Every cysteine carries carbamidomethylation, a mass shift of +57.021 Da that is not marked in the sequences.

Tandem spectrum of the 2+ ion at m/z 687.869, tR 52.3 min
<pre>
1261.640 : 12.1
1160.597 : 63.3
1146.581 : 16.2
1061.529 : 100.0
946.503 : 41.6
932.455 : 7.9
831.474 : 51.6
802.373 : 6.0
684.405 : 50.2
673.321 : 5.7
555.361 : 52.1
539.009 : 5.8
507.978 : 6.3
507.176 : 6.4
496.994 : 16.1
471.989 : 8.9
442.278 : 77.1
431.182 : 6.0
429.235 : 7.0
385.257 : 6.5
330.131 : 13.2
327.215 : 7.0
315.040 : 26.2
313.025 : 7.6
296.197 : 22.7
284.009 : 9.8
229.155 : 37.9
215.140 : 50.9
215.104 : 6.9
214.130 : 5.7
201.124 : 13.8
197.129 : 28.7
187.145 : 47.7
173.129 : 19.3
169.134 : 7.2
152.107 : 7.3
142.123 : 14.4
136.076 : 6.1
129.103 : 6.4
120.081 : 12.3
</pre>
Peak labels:
229.155  y2
385.257  y3
442.278  y4
555.361  y5
684.405  y6
831.474  y7
946.503  y8
1061.529  y9
1160.597  y10
1261.640  y11
215.140  b2
429.235  b4
1146.581  b10
197.129  b2-H2O
296.197  b3-H2O
673.321  b6-H2O
187.145  a2
173.129  int TV-CO
201.124  int TV
214.130  int GR
215.104  int VD
327.215  int IGR
330.131  int VDD
507.176  int DDFE
120.081  imm F
Likeliest peptide: LTVDDFEIGRPL
Confidence in the match: 99%
Molecular formula: C62H99N15O20
Monoisotopic mass: 1373.7191 Da
Bonds covered: 10 of 11
From protein: Aurora kinase C (AURKC, Q9UQB9)
Residues: 38-49
Taxon: Homo sapiens

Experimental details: Source species: Homo sapiens. MS/MS fragmentation: HCD.